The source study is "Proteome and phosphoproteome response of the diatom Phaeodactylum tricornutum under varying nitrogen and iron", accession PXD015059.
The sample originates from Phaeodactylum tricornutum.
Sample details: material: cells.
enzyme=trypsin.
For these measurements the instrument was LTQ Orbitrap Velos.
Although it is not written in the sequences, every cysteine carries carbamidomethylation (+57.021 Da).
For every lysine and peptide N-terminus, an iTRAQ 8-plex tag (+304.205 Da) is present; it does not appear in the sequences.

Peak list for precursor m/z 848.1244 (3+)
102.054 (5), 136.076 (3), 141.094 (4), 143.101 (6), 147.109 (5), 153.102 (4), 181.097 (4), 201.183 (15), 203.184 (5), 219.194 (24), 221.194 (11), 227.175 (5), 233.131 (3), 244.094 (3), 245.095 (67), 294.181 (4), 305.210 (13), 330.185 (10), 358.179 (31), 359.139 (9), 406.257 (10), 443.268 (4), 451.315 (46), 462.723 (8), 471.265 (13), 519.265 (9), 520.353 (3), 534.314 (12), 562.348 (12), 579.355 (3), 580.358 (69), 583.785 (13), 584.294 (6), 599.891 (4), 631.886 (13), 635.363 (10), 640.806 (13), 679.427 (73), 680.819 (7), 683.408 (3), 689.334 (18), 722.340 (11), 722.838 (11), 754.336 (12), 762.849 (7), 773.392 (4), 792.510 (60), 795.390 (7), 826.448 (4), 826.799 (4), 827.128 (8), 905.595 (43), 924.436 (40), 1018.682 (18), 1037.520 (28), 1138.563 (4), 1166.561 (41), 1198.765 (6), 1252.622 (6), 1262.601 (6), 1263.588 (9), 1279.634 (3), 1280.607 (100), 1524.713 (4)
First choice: TQTCELENPM(+15.99)ILLVEK, very high
Mods: oxidation on M10; Theoretical neutral mass: 2541.3644 Da; Mass error: -5.1 ppm; Protein: Mitochondria-targeted chaperonin (CPN60_1, B7FQ72); Residues: 234-249; Organism: Phaeodactylum tricornutum; Order taken from the database: P9-M10
Matched peaks:
mz,ion
451.315,y1
580.358,y2
679.427,y3
792.510,y4
905.595,y5
1018.682,y6
631.886,y8++
406.257,b1
534.314,b2
635.363,b3
795.390,b4
924.436,b5
1037.520,b6
1166.561,b7
1280.607,b8
562.348,y2-H2O
1198.765,y8-CH4SO
599.891,y8-CH4SO++
1262.601,b8-H2O
1263.588,b8-NH3
1138.563,a7
227.175,IL internal
244.094,EN internal
245.095,PM(+15.99) internal
358.179,PM(+15.99)I internal
359.139,NPM(+15.99) internal
471.265,PM(+15.99)IL internal
102.054,immonium E
305.210,whole tag